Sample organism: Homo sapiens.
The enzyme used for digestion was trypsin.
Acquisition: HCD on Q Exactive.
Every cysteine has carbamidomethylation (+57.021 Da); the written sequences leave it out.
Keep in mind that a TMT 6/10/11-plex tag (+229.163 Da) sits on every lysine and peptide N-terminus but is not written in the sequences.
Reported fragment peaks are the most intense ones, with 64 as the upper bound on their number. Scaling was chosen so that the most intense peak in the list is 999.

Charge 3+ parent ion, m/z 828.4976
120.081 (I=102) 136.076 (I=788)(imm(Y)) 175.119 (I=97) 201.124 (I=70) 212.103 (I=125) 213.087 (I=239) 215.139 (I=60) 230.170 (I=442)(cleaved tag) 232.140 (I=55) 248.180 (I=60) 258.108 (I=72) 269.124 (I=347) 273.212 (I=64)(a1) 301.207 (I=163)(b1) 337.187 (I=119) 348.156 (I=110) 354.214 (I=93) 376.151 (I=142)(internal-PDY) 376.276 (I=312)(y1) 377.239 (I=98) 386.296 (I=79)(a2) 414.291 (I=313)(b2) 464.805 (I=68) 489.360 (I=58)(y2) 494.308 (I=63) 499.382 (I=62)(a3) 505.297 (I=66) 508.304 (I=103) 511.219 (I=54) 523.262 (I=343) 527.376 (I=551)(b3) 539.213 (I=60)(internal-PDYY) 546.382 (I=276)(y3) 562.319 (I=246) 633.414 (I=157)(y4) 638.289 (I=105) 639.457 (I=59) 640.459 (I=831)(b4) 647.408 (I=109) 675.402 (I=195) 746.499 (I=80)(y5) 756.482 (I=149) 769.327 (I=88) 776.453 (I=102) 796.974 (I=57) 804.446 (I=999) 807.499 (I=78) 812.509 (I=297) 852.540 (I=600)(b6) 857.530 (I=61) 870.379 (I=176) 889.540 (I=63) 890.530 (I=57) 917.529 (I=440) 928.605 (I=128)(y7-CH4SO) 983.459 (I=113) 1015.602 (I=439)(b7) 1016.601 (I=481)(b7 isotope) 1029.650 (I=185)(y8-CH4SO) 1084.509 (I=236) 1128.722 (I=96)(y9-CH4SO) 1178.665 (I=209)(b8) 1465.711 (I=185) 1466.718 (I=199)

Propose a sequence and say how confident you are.
ALLLPDYYLVTVM(ox)LSGIK (highly likely)